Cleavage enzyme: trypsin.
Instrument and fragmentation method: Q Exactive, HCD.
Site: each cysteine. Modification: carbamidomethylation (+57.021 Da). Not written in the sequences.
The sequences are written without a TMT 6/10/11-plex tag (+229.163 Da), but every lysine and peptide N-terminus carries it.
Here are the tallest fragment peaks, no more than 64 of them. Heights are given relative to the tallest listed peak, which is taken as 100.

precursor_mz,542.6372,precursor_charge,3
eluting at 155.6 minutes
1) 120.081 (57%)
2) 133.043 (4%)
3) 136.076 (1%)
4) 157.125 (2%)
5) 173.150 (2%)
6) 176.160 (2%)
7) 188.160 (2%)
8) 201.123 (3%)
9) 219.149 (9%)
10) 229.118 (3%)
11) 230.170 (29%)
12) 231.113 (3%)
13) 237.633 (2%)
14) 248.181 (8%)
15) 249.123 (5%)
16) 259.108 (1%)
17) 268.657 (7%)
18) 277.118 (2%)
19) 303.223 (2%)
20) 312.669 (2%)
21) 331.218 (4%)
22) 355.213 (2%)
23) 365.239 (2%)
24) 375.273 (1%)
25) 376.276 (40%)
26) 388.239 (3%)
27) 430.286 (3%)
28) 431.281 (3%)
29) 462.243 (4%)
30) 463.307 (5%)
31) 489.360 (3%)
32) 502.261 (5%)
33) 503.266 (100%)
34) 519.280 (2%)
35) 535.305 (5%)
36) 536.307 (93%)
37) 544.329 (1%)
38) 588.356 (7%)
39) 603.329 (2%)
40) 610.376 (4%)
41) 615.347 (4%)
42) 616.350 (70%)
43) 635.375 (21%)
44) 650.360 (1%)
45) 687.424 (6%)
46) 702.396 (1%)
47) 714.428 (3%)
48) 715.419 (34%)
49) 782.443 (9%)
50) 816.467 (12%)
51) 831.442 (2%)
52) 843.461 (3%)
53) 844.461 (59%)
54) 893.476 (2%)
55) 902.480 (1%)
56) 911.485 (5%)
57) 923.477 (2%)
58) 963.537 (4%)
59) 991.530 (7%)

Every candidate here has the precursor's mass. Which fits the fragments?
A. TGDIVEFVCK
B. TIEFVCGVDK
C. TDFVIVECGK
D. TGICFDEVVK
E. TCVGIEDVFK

A. Matches (b and y ions) = 13 for A, 2 for B, 2 for C, 3 for D and 2 for E.

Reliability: 99%
Peak annotations: 120.081 = F immonium; 133.043 = C(cam) immonium; 201.123 = internal-DI-CO; 229.118 = internal-DI; 230.170 = tag ion; 249.123 = internal-EF-CO; 259.108 = internal-EF-H2O; 268.657 = y2++; 277.118 = internal-EF; 303.223 = a1; 331.218 = b1; 376.276 = y1; 388.239 = b2; 503.266 = b3; 519.280 = y2-NH3; 536.307 = y2; 588.356 = a4; 616.350 = b4; 635.375 = y3; 687.424 = a5; 715.419 = b5; 782.443 = y4; 816.467 = a6; 844.461 = b6; 893.476 = y5-H2O; 911.485 = y5; 963.537 = a7; 991.530 = b7